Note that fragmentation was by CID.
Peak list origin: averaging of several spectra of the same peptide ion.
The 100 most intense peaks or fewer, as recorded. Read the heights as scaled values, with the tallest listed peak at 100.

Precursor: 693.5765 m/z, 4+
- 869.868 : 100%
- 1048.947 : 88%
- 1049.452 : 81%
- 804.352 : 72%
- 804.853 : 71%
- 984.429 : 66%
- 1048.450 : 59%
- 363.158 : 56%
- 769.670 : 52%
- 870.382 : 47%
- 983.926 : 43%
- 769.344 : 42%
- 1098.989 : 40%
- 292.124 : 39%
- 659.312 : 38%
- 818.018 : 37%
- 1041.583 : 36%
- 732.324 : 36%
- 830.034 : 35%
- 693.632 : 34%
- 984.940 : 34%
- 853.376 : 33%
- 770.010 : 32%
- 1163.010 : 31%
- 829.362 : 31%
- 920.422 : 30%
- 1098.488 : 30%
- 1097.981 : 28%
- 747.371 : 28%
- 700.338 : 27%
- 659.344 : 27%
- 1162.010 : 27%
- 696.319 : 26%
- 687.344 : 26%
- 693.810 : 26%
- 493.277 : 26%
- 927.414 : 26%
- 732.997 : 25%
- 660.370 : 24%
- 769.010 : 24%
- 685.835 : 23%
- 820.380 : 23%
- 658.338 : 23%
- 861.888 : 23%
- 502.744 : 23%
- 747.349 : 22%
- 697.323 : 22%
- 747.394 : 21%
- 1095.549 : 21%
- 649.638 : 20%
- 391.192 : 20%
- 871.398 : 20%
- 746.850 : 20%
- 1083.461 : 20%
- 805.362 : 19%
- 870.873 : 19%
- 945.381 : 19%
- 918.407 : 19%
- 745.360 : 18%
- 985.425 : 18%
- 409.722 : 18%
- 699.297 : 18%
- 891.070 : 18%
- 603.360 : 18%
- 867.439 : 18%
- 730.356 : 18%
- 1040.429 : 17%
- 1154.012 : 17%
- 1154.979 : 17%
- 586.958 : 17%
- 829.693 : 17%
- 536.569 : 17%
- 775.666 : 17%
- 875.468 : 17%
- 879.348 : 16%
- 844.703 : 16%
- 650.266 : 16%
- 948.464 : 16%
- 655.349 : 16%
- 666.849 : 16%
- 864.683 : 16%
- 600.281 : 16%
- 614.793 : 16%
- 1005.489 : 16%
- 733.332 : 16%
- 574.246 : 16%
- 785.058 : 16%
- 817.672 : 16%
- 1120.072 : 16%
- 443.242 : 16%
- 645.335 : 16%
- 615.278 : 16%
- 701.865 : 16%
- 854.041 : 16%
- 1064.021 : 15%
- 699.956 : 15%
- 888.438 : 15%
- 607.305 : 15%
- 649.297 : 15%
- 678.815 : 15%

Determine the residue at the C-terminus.
Arginine (R)

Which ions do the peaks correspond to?
y5 659.344
y7 +AH 867.439
y8++ +H 502.744
y10++ +SH 614.793
y11++ +Y 696.319
y12++ +T 746.850
y13++ +D 804.352
y13+++ 536.569
y14++ +M 869.868
y16++ +DI 983.926
y17++ +E 1048.450
y17+++ 699.297
y18++ +V 1097.981
y18+++ 732.324
y19++ +Q 1162.010
y20+++ +Y 829.362
b8 920.422
b6-H2O 658.338
int. AYQ 363.158
int. YQV 391.192
y12++ 13C 747.349
y13++ 13C 804.853
y13++ 13C2 805.362
y20+++ 13C 829.693
y20+++ 13C2 830.034
y14++ 13C 870.382
y14++ 13C2 870.873
y16++ 13C 984.429
y16++ 13C2 984.940
y17++ 13C 1048.947
y17++ 13C2 1049.452
y18++ 13C 1098.488
y18++ 13C2 1098.989

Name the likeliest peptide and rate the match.
TLAYQVEDIMDTYSHHAHQLENR
Assignment confidence: very high, 99%
Competing matches: none close